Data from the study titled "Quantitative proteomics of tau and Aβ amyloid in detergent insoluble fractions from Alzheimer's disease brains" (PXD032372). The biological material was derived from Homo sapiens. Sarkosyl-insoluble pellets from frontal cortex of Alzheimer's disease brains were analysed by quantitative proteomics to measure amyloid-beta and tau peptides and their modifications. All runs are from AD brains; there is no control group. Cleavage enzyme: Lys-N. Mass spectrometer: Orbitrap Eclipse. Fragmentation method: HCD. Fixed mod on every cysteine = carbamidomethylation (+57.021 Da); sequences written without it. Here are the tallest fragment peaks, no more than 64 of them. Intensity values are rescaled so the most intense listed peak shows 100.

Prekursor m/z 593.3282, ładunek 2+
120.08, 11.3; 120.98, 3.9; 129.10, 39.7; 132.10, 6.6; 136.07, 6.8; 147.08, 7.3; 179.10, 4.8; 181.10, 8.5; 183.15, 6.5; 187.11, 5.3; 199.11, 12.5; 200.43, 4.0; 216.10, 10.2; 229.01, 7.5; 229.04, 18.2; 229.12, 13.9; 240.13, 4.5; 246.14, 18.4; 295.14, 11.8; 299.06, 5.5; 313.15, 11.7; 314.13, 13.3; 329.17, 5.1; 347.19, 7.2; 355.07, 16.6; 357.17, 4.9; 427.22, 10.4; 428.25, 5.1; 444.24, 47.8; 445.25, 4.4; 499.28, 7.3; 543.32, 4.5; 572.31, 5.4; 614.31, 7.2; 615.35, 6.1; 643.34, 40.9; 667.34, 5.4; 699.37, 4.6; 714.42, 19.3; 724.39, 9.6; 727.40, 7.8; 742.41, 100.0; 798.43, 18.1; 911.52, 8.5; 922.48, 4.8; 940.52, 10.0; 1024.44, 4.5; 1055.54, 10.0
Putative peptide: KDLASGAVPTNL [0.99]
Modifications: none
Calculated monoisotopic mass: 1184.6401 Da
Precursor mass error: +1.5 ppm
Share of listed intensity explained: 56%
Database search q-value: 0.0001
Source protein: Microtubule-associated protein 1A (MAP1A, P78559)
Protein's organism: Homo sapiens
Precursor neutral mass: 1184.642 Da
Residues whose order the peaks leave open: K1-A4, S5-G6
What each peak is:
y1	132.10
y2	246.14
y3	347.19
y4	444.24
y5	543.32
b4	428.25
b6	572.31
b7	643.34
b8	742.41
b10	940.52
y2-17	229.12
y4-17	427.22
b8-18	724.39
a7	615.35
PT-18 internal	181.10
PT internal	199.11
TN internal	216.10
PTN-18 internal	295.14
PTN internal	313.15